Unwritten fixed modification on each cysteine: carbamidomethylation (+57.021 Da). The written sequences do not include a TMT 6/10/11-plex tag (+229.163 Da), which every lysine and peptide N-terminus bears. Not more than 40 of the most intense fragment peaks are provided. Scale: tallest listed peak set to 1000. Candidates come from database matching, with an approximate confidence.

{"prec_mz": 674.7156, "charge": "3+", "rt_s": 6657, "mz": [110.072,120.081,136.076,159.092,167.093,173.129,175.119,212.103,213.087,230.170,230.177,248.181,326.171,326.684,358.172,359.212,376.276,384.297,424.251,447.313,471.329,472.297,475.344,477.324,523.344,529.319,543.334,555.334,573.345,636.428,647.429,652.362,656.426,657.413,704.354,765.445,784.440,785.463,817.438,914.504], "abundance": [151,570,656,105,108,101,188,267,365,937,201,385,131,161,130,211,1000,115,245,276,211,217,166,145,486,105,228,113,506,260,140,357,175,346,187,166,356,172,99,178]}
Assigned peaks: 376.276 (y1 +K); 523.344 (y2 +F); 636.428 (y3 +I); 359.212 (b1 +E); 472.297 (b2 +L); 573.345 (b3 +T); 784.440 (b5 +PN); 529.319 (y7-H2O++); 555.334 (b3-H2O); 212.103 (internal PN); 213.087 (internal PD); 326.171 (internal PDI); 120.081 (imm(F)); 136.076 (imm(Y)); 230.170 (cleaved tag)
Proposed sequence: ELTPNYNPDIIFK [99%]
Modifications: only the fixed ones
Elemental formula: C89[13C]8H150N18[15N]2O26
Error: +0.5 ppm
Bond coverage: 7 of 12
Measured neutral mass: 2021.125 Da

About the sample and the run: Derived from Homo sapiens. Sample details: run type: fraction series; material: cells; fraction: 5. Enzymatic digestion was performed using trypsin. Spectra were acquired by HCD fragmentation; the instrument was Q Exactive HF.